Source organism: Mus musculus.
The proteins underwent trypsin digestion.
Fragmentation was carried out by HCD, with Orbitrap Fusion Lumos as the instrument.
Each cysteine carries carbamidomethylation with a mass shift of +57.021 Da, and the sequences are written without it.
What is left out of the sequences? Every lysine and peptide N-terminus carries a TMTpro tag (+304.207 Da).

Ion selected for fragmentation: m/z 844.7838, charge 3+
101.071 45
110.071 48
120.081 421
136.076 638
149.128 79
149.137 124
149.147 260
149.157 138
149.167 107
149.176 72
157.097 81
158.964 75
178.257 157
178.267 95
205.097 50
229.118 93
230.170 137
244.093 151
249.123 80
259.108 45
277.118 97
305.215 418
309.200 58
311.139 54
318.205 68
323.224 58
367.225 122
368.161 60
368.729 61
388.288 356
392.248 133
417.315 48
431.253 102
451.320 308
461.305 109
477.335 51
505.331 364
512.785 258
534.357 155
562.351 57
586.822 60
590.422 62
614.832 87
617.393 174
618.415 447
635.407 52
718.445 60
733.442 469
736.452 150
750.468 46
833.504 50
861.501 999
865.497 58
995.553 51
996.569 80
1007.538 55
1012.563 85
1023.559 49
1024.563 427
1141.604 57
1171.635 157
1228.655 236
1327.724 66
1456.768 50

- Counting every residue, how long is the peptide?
  Its length is 16 residues.

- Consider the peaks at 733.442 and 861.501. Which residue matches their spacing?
  Subtraction gives 128.059, which matches the residue mass of glutamine (Q) (128.059).

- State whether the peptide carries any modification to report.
  Yes, record oxidation on M15.

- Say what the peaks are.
  * 451.320 = y1
* 392.248 = b1
* 505.331 = b2
* 618.415 = b3
* 733.442 = b4
* 861.501 = b5
* 1024.563 = b6
* 1171.635 = b7
* 1228.655 = b8
* 1327.724 = b9
* 1456.768 = b10
* 534.357 = y2-CH4SO
* 635.407 = y3-CH4SO
* 736.452 = y4-CH4SO
* 865.497 = y5-CH4SO
* 1012.563 = y6-CH4SO
* 1141.604 = y7-CH4SO
* 1007.538 = b6-NH3
* 477.335 = a2
* 590.422 = a3
* 833.504 = a5
* 996.569 = a6
* 157.097 = int GV
* 205.097 = int FG
* 229.118 = int ID
* 244.093 = int DQ
* 249.123 = int EF-CO
* 259.108 = int EF-H2O
* 277.118 = int EF
* 311.139 = int YF
* 368.161 = int YFG
* 101.071 = imm. Q
* 120.081 = imm. F
* 136.076 = imm. Y
* 305.215 = tag ion

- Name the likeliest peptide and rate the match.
  1. SLIDQYFGVEFETTM[Oxidation]K, probability 0.90

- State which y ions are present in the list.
  y1.

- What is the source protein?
  Ubiquitin carboxyl-terminal hydrolase 14 (Usp14, Q9JMA1), residues 241 to 256.

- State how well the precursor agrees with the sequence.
  The theoretical value, m/z 844.7778, yields a relative error of +7.1 ppm.

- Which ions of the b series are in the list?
  b1, b2, b3, b4, b5, b6, b7, b8, b9 and b10.